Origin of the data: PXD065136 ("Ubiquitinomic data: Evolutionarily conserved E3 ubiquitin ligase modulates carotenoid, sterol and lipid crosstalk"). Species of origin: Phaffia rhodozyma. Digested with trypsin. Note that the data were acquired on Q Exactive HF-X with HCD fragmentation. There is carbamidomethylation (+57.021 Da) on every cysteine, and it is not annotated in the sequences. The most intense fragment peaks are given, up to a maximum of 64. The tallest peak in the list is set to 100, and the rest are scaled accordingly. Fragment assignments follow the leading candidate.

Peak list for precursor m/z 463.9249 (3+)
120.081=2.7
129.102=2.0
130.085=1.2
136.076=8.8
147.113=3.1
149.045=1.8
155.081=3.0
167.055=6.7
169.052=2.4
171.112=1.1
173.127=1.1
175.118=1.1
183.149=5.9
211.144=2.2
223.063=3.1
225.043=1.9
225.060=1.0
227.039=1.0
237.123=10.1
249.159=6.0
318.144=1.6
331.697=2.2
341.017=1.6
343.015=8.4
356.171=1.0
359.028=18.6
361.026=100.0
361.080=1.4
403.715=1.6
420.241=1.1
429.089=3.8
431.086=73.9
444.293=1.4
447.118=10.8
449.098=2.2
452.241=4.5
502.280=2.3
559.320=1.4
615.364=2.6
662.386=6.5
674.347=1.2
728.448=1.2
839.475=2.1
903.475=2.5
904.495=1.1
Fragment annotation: 147.113 = y1 +K | 403.715 = y6^2+ | 903.475 = y7 +P | 452.241 = y7^2+ | 129.102 = y1-H2O | 130.085 = y1-NH3 | 839.475 = y7-CH4SO | 420.241 = y7-CH4SO^2+ | 249.159 = a2 | 136.076 = imm. Y
Best match: IYPLPHM[Oxidation]YIVK [highly likely]
Chemical formula: C68H104N14O15S
Mass error: +0.2 ppm
Cleavages seen: 3 of 10
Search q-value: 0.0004